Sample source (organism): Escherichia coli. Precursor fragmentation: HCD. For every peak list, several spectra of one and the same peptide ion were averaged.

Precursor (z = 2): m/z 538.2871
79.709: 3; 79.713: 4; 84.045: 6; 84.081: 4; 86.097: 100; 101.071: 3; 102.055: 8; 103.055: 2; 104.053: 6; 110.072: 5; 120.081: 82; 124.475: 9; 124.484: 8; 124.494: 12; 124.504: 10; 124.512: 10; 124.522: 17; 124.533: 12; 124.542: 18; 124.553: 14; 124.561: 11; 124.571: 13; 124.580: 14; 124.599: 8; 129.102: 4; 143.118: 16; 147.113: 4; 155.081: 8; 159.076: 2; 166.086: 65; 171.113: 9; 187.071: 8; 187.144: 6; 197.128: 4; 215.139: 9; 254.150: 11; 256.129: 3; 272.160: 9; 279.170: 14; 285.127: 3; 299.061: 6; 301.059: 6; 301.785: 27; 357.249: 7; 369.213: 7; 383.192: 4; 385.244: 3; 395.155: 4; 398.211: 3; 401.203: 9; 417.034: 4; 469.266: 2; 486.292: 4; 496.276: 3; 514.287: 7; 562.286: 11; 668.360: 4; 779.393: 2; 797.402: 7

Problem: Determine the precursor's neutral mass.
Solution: Result 1074.560 Da; calc: (m/z − 1.00728) × 2.

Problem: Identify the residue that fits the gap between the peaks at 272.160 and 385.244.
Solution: The gap comes to 113.084. The residue that fits is leucine or isoleucine (L/I), residue mass 113.084.

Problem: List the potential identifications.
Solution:
1. LTGLEPGELF (prob. 0.99)

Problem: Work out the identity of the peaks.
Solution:
84.05 imm. E-H2O
86.10 imm. L/I
102.06 imm. E
120.08 imm. F
143.12 int. GL-CO
155.08 int. PG
159.08 int. TG
166.09 y1
171.11 int. GL
187.07 int. GE
187.14 a2
197.13 b2-H2O
215.14 b2
254.15 b3-H2O
272.16 b3
279.17 y2
357.25 a4
385.24 b4
401.20 int. TGLE
486.29 a5
496.28 b5-H2O
514.29 b5
562.29 y5
668.36 b7
779.39 b8-H2O
797.40 b8

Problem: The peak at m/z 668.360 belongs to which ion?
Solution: That's b7 at m/z 668.360, in other words the first 7 residues (LTGLEPG), charge 1+.

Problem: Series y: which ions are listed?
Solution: y1, y2 and y5.